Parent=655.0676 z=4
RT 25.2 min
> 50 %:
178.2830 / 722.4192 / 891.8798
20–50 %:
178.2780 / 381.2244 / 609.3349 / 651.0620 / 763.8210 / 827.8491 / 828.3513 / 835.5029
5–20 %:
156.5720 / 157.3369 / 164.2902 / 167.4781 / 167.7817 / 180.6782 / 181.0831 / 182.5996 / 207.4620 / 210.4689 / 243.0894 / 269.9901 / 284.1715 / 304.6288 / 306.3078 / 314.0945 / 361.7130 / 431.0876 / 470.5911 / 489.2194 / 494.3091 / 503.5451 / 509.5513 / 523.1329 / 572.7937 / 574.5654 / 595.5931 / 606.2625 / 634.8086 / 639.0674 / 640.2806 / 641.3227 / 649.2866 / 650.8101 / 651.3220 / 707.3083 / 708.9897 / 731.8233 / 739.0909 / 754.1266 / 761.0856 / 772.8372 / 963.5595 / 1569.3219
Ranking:
1. RGM[+15.9949]M[+15.9949]TTVHSYTNDQQILDLPHK (0.90)
Modifications: oxidation on M3 and oxidation on M4; Calculated monoisotopic mass: 2616.2425 Da; Share of listed intensity explained: 48%; Organism: Bacillus subtilis; Order taken from the database: R1-T11, N12-D13, H21-K22
Fragment annotation: y2 (284.1715) | y3 (381.2244) | y4 (494.3091) | y5 (609.3349) | y6 (722.4192) | y6²⁺ (361.7130) | y7 (835.5029) | y8 (963.5595) | b11²⁺ (649.2866) | b13²⁺ (763.8210) | b13³⁺ (509.5513) | b14²⁺ (827.8491) | b15²⁺ (891.8798) | y3-NH3²⁺ (182.5996) | b11-H2O²⁺ (640.2806) | precursor-CH4SO⁴⁺ (639.0674) | precursor-NH3⁴⁺ (650.8101) | precursor-NH3⁴⁺ M+1 (651.0620) | b14²⁺ M+1 (828.3513)

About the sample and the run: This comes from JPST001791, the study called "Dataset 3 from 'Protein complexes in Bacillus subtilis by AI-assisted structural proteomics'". Organism: Bacillus subtilis subsp. subtilis str. 168. Experimental condition: strain: 168; material: cells, soluble proteome; treatment: in-cell crosslinking with DSSO; extract: crosslinked peptides enriched by cation exchange and size exclusion chromatography. The peptides come from proteins digested with trypsin. Spectra were acquired on Orbitrap Fusion Lumos.